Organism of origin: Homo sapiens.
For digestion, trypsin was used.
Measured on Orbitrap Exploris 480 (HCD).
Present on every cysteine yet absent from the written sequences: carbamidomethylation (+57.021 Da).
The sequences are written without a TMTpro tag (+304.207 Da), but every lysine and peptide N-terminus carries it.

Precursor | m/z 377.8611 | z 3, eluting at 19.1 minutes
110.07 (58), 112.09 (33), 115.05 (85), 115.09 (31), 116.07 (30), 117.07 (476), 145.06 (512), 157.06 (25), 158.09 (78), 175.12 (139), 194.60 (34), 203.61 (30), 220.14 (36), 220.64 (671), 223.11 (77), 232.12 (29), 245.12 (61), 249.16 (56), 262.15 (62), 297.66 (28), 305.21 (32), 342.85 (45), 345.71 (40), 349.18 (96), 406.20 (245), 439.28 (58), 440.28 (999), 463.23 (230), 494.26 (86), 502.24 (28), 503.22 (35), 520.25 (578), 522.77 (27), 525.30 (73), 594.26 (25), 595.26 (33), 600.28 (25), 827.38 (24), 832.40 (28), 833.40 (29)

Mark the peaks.
520.25 y6, 406.20 y4, 463.23 y5, 175.12 y1, 349.18 y3, 158.09 y1-NH3, 223.11 y5-H2O(2+), 262.15 y2, 245.12 y2-NH3, 503.22 y6-NH3, 194.60 y4-H2O(2+), 112.09 R-NH3 immonium, 305.21 cleaved tag, 203.61 y4(2+), 232.12 y5(2+), 502.24 y6-H2O

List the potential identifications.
{"SGYGGGSSR": 0.99}

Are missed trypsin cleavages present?
It has none.

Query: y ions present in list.
y1, y2, y3, y4, y5 and y6.

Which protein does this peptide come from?
Keratin, type I cytoskeletal 9 (KRT9, P35527), residues 51 to 59.